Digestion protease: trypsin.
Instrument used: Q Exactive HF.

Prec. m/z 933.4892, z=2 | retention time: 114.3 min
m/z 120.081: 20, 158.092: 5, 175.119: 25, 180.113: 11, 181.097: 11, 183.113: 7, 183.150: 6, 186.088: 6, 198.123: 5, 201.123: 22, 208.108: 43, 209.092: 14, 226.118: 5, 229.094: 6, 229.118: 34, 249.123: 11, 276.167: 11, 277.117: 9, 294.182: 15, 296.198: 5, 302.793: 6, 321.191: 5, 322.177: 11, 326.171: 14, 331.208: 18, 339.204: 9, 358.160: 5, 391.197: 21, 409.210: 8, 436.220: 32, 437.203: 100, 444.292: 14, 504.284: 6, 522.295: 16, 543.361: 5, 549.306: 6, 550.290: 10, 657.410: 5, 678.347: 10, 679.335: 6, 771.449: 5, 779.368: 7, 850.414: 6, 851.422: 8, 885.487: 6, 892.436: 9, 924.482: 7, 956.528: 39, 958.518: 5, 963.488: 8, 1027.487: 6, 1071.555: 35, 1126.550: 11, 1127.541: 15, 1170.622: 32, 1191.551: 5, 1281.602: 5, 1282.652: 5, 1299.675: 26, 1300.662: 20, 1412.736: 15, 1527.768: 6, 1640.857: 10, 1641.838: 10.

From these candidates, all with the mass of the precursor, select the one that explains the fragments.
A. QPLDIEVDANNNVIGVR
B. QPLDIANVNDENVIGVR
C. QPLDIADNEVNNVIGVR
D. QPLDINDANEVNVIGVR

QPLDIEVDANNNVIGVR, choice A.

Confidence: 99%
Fragment assignments: 175.119 is y1, 331.208 is y3, 444.292 is y4, 543.361 is y5, 657.410 is y6, 771.449 is y7, 885.487 is y8, 956.528 is y9, 1071.555 is y10, 1170.622 is y11, 1299.675 is y12, 1412.736 is y13, 1527.768 is y14, 1640.857 is y15, 226.118 is b2, 339.204 is b3, 158.092 is y1-NH3, 1282.652 is y12-NH3, 208.108 is b2-H2O, 209.092 is b2-NH3, 321.191 is b3-H2O, 322.177 is b3-NH3, 436.220 is b4-H2O, 437.203 is b4-NH3, 549.306 is b5-H2O, 550.290 is b5-NH3, 678.347 is b6-H2O, 679.335 is b6-NH3, 892.436 is b8-H2O, 963.488 is b9-H2O, 1191.551 is b11-H2O, 198.123 is a2, 924.482 is parent-H2O²⁺, 186.088 is internal AN, 201.123 is internal LD-CO, 229.094 is internal NN, 229.118 is internal LD, 326.171 is internal PLD, 358.160 is internal DIE